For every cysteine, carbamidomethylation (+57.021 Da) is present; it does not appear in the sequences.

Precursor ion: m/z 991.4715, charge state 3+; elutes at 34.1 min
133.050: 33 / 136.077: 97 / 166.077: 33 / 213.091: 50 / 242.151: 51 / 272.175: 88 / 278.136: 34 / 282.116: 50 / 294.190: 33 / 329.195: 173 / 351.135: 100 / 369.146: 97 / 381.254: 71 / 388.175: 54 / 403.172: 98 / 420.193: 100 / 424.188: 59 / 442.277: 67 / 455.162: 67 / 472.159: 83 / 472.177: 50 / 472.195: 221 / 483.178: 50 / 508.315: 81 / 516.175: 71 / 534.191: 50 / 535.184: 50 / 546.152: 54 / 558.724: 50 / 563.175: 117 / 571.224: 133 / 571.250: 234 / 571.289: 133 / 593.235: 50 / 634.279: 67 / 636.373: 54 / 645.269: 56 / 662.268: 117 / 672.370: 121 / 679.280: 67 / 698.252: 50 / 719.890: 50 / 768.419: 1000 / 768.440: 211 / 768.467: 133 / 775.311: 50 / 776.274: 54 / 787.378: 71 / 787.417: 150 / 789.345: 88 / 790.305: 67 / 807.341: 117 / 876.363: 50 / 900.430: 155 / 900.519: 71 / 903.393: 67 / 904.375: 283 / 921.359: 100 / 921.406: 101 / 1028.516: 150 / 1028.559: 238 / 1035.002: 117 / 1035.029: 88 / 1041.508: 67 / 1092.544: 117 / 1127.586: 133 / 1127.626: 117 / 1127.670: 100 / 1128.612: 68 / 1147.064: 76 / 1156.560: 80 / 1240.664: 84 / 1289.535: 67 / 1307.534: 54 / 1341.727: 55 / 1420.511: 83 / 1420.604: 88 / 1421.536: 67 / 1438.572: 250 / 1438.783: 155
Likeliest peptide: (pyro)-QQYCVQNPDSSM(ox)PPTLVQLDETLGPR - 90%
Modifications: cyclisation to pyroglutamate on the N-terminus and oxidation on M12
Theoretical neutral mass: 2971.3692 Da
Precursor mass error: +7.9 ppm
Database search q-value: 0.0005
Protein match: EF-hand domain-containing protein (T265_08043, A0A074ZAE8)
Location: 102-127
Order not shown by the fragments: Q1-V5, P8-M12, T15-L16, V17-D20, E21-T22, P25-R26
Fragment ions: 768.42 -> y14 2+, 904.38 -> b7, 329.20 -> y3, 1438.78 -> y13, 1127.59 -> y10, 672.37 -> y6, 662.27 -> b5, 1035.00 -> y19 2+, 136.08 -> imm(Y), 272.18 -> y2, 1420.51 -> b12-NH3, 1147.06 -> y21-H2O 2+, 442.28 -> y4, 790.31 -> b6, 1341.73 -> y12, 636.37 -> int. PPTLVQ, 719.89 -> y13 2+, 876.36 -> a7

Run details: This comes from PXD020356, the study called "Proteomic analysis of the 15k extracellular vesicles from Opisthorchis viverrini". The sample was sourced from Opisthorchis viverrini. Sample conditions: material: extracellular vesicles pelleting at 15,000 g (microvesicles); extract: EV cargo (luminal) proteins. Digest: trypsin. Data acquired on TripleTOF 6600.